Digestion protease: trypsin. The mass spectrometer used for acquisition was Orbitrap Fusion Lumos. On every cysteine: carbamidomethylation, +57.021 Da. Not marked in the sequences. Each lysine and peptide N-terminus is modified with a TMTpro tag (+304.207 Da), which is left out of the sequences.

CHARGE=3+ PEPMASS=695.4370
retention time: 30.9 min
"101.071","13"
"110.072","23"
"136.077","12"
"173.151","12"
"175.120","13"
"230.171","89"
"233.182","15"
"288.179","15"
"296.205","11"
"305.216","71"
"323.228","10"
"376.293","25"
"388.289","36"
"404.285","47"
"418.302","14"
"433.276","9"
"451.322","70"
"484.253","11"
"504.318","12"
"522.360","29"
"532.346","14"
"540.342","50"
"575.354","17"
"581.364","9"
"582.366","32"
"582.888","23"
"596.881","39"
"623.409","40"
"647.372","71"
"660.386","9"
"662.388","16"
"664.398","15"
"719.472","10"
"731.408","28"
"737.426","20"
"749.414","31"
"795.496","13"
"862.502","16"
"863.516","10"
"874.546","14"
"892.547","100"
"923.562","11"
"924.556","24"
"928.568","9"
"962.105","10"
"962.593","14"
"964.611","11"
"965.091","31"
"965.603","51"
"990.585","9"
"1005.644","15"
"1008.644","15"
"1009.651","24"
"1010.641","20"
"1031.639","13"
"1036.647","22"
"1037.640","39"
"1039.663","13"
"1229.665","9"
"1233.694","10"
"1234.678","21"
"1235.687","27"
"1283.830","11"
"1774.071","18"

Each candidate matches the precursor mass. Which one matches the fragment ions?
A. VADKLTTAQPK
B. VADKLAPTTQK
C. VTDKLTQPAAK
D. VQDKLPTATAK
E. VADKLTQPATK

D, sequence VQDKLPTATAK. b and y ions matched in the spectrum: 2 for A, 2 for B, 3 for C, 11 for D and 3 for E.

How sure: high
Explained peaks: 451.322 [y1] | 522.360 [y2] | 623.409 [y3] | 795.496 [y5] | 892.547 [y6] | 719.472 [y8++] | 404.285 [b1] | 532.346 [b2] | 647.372 [b3] | 540.342 [b4++] | 596.881 [b5++] | 376.293 [a1] | 101.071 [Q immonium] | 305.216 [tag ion]